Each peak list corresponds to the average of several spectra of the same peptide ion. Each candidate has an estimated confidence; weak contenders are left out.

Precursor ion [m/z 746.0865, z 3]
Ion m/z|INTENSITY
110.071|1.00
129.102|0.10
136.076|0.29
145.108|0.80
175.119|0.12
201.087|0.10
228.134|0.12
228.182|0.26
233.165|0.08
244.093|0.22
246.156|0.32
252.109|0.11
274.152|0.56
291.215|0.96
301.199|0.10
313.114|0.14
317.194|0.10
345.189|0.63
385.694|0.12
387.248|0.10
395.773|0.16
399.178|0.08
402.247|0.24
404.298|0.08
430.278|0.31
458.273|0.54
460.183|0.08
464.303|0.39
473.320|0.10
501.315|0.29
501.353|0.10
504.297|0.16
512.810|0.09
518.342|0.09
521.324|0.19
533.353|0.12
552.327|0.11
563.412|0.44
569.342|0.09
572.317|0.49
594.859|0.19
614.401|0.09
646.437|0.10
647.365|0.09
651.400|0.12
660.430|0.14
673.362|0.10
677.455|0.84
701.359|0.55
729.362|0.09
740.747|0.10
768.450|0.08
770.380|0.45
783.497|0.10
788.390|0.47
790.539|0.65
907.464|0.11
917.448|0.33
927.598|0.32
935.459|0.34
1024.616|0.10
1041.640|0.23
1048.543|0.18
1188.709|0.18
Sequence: [iTRAQ4plex]-EALNESFLFNHLNK[iTRAQ4plex]K[iTRAQ4plex]
Posterior probability: 99%
Formula: C94[13C]9H162N25[15N]3O27; Calculated mass: 2235.2377 Da; Order not shown by the fragments: none
What each peak is: 291.215 = y1 +K[iTRAQ4plex]; 563.412 = y2 +K[iTRAQ4plex]; 677.455 = y3 +N; 790.539 = y4 +L; 395.773 = y4++; 927.598 = y5 +H; 464.303 = y5++; 1041.640 = y6 +N; 521.324 = y6++; 1188.709 = y7 +F; 594.859 = y7++; 651.400 = y8++ +L; 768.450 = y10++ +SF; 274.152 = b1 +[iTRAQ4plex]-E; 345.189 = b2 +A; 458.273 = b3 +L; 572.317 = b4 +N; 701.359 = b5 +E; 788.390 = b6 +S; 935.459 = b7 +F; 1048.543 = b8 +L; 660.430 = y3-NH3; 1024.616 = y6-NH3; 512.810 = y6-NH3++; 770.380 = b6-H2O; 917.448 = b7-H2O; 246.156 = a1; 317.194 = a2; 430.278 = a3; 673.362 = a5; 907.464 = a7; 228.134 = internal-LN; 244.093 = internal-NE; 252.109 = internal-NH; 387.248 = internal-NK[iTRAQ4plex]; 399.178 = internal-FNH; 110.071 = immonium H; 145.108 = tag ion

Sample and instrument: Species sampled: Plasmodium falciparum. Dissociation method: HCD.